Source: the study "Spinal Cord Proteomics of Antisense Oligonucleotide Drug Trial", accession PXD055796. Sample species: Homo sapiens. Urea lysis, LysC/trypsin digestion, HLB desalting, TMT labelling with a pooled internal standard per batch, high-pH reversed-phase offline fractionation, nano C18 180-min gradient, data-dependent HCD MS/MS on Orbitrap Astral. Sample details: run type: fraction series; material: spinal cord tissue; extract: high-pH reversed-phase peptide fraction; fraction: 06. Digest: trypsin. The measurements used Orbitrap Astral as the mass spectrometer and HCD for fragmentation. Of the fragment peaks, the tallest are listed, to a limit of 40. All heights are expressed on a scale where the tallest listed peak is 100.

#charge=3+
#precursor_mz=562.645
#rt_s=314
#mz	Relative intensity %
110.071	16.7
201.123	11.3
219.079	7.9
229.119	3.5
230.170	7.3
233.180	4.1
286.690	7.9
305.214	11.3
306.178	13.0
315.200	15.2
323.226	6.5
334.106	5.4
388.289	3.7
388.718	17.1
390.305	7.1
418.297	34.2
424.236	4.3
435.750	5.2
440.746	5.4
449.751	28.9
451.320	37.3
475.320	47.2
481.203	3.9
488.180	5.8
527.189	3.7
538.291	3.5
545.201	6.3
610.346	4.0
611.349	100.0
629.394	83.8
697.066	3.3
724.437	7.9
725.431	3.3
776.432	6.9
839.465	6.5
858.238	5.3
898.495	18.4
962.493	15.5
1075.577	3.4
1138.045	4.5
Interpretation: (tmtpro)-LGPGM(ox)ADIC(cam)K(tmtpro) [0.99]
Share of listed intensity explained: 73%
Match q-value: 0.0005
From protein: Prosaposin (PSAP, P07602)
Protein positions: 233-242
Organism: Homo sapiens
Measured neutral mass: 1684.913 Da
Residues whose order the peaks leave open: P3-G4
Matched peaks: 201.12: int(DI-CO) | 219.08: int(M(ox)A) | 229.12: int(DI) | 305.21: intact tag | 306.18: y2++ | 334.11: int(M(ox)AD) | 390.31: a1 | 418.30: b1 | 451.32: y1 | 475.32: b2 | 488.18: int(PGM(ox)AD) | 611.35: y2 | 629.39: b4 | 724.44: y3 | 776.43: b5 | 839.47: y4 | 898.50: b7-CH4SO | 962.49: b7 | 1075.58: b8